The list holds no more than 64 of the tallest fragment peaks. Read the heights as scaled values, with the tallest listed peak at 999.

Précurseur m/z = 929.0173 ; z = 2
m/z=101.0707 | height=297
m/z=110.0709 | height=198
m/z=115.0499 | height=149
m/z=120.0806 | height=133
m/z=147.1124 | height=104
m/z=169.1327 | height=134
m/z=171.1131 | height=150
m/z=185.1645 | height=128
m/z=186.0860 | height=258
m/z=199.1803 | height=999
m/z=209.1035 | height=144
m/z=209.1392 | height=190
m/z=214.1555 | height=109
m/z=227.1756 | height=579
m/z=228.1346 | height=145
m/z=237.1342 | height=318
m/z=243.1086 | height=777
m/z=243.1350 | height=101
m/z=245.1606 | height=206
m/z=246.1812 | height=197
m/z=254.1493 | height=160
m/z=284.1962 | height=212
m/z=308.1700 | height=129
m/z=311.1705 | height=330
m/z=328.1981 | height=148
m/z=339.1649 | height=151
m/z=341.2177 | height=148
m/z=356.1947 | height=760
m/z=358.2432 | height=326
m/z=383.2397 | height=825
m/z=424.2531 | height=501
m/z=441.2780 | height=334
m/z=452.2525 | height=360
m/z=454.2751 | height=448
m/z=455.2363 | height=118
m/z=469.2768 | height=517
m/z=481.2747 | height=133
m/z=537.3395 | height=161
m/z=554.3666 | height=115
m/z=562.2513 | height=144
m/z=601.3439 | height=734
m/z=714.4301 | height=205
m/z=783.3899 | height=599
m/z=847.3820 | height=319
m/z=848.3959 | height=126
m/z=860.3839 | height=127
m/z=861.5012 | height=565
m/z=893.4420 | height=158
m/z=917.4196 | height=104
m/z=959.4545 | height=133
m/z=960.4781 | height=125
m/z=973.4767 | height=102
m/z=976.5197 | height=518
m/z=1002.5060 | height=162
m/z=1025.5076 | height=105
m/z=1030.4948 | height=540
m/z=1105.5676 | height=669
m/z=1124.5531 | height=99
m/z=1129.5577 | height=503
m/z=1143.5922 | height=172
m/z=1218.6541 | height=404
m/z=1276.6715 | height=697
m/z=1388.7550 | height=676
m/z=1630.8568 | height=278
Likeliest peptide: LLGGQIGLEDFIFAHVK - toss-up or LLGGQLGLEDFIFAHVK - toss-up
The I/L forms fit the peaks equally well.
Measured neutral mass: 1856.020 Da
Fragment assignments (best match):
mz,ion
101.0707,imm Q
110.0709,imm H
115.0499,int GG
120.0806,imm F
147.1124,y1+
171.1131,int LG
186.0860,int GQ
199.1803,a2+
209.1035,int AH
209.1392,int HV-CO
227.1756,b2+
228.1346,int LGG
237.1342,int HV
243.1086,int GGQ
243.1350,int LE
246.1812,y2+
284.1962,b3+
308.1700,int AHV
341.2177,b4+
356.1947,int LGGQ
383.2397,y3+
441.2780,a5+
452.2525,b5-NH3+
454.2751,y4+
455.2363,int FAHV
469.2768,b5+
601.3439,y5+
714.4301,y6+
861.5012,y7+
976.5197,y8+
1105.5676,y9+
1143.5922,b11+
1218.6541,y10+
1388.7550,y12+
1630.8568,y15+

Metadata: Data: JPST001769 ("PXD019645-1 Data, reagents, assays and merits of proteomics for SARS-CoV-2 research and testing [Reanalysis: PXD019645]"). The sample was digested using trypsin. The instrument was Orbitrap Fusion Lumos.